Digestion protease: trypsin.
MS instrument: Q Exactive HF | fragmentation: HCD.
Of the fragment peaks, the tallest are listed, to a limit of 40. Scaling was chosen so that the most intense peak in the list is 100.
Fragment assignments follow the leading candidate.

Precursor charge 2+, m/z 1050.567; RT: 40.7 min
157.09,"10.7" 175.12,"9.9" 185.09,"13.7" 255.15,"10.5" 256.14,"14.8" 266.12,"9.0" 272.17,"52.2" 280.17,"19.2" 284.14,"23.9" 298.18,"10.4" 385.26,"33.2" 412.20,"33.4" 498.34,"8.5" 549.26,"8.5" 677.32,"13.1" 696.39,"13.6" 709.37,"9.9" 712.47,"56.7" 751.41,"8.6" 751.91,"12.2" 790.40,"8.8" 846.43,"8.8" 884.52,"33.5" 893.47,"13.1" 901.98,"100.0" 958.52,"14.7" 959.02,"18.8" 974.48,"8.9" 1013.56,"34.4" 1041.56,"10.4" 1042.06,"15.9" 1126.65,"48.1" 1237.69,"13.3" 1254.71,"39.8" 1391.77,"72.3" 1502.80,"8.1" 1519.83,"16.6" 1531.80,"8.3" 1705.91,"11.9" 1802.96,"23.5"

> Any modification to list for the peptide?
No, nothing to report.

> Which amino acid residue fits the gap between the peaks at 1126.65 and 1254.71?
Spacing 128.06 -> glutamine (Q), residue mass 128.06.

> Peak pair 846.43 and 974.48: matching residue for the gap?
The spacing of 128.05 matches glutamine (Q), whose residue mass is 128.06.

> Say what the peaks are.
175.12: y1 +R
272.17: y2 +P
385.26: y3 +I
498.34: y4 +I
712.47: y6 +TL
884.52: y8 +GD
1013.56: y9 +E
1126.65: y10 +L
1254.71: y11 +Q
1391.77: y12 +H
696.39: y12^2
1519.83: y13 +Q
1705.91: y14 +W
1802.96: y15 +P
901.98: y15^2
958.52: y16^2 +L
185.09: b2 +SP
298.18: b3 +L
709.37: b6 +PWQ
846.43: b7 +H
974.48: b8 +Q
255.15: y2-NH3
1237.69: y11-NH3
1502.80: y13-NH3
751.41: y13-H2O^2
751.91: y13-NH3^2
893.47: y15-NH3^2
280.17: b3-H2O
157.09: a2
1041.56: precursor-H2O^2
1042.06: precursor-NH3^2
256.14: internal PW-CO
266.12: internal QH
284.14: internal PW
412.20: internal PWQ
549.26: internal PWQH
677.32: internal PWQHQ
790.40: internal PWQHQL
959.02: y16^2 M+1

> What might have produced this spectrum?
SPLPWQHQLEGDTLIIPR (prob. 0.99)